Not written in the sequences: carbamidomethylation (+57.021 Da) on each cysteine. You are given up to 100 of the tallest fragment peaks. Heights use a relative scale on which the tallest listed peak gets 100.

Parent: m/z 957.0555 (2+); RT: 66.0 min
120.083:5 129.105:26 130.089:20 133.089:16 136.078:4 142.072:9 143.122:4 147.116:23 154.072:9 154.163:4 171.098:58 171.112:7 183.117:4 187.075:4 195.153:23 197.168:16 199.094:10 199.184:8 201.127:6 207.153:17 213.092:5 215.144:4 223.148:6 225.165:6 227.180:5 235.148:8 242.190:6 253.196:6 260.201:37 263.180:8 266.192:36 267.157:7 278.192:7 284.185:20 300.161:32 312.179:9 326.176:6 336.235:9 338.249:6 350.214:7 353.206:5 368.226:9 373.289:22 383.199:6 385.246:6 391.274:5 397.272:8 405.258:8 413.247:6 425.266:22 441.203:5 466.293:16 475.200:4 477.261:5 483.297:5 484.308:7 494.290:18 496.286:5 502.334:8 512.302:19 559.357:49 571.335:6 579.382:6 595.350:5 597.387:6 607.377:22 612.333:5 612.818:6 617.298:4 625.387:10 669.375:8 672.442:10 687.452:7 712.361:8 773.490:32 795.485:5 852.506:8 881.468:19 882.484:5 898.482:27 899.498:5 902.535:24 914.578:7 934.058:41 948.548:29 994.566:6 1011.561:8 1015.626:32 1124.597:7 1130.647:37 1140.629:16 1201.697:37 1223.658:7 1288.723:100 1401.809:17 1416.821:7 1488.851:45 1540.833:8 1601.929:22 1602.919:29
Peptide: (+42.01)-RILSISADIETIGEILK [99%]
PTMs: acetylation on the N-terminus
Mass error: +4.4 ppm
Bond coverage: 15 of 16
Protein: Heterogeneous nuclear ribonucleoprotein K (HNRNPK, P61978)
Species: Homo sapiens
Peak annotations:
y(1)-H2O: 129.105
y(1)-NH3: 130.089
y(1): 147.116
y(2)-H2O: 242.190
y(2): 260.201
internal ADI: 300.161
y(3): 373.289
internal IGEI: 413.247
y(4): 502.334
y(5): 559.357
b(12)-NH3++: 669.375
y(6): 672.442
y(7): 773.490
y(8): 902.535
p-NH3++: 948.548
b(9)-NH3: 994.566
y(9): 1015.626
y(10): 1130.647
y(11): 1201.697
y(12): 1288.723
y(13): 1401.809
y(14): 1488.851
y(15): 1601.929

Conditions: The sample originates from Homo sapiens. Spectra were acquired by HCD fragmentation.